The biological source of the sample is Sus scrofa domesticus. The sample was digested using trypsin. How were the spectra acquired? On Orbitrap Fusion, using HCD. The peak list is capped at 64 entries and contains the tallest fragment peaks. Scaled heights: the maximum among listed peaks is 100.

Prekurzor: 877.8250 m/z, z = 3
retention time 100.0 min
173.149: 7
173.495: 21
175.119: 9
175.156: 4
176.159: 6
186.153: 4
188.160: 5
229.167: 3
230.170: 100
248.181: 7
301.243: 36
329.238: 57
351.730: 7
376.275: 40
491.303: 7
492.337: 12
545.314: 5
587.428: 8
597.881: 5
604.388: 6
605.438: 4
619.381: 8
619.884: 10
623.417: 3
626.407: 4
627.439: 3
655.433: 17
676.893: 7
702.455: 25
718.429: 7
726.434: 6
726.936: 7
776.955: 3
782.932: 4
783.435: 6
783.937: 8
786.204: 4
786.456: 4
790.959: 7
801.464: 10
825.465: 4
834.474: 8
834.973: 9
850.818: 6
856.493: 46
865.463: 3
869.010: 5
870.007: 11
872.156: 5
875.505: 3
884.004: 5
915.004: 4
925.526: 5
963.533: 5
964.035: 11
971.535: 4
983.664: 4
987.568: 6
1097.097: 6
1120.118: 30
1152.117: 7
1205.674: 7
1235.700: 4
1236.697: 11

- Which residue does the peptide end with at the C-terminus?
  Lysine (K)

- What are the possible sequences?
  #1 [TMT6plex]-VPSIK[TMT6plex]PNAGEESVM[Oxidation]NLDK[TMT6plex]	0.99

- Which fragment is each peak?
  230.17 -> tag ion, 329.24 -> b(1), 856.49 -> parent-CH4SO+++, 376.28 -> y(1), 301.24 -> a(1), 1120.12 -> y(17)-CH4SO++, 655.43 -> int. PSIK[TMT6plex], 492.34 -> b(5)++, 801.46 -> y(5)-CH4SO, 834.97 -> b(12)++ 13C, 834.47 -> b(12)++, 1152.12 -> y(17)++, 790.96 -> b(11)++, 726.94 -> b(10)++ 13C, 718.43 -> y(4), 491.30 -> y(2), 726.43 -> b(10)++, 604.39 -> y(3), 987.57 -> y(7)-CH4SO, 597.88 -> b(7)++, 884.00 -> b(13)++, 872.16 -> parent-NH3+++, 626.41 -> b(4), 983.66 -> b(5), 825.47 -> b(12)-H2O++, 865.46 -> y(5)

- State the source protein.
  Succinate dehydrogenase [ubiquinone] flavoprotein subunit, mitochondrial (SDHA, Q0QF01), residues 481 to 498 (not unique: other genes encoding it, 5).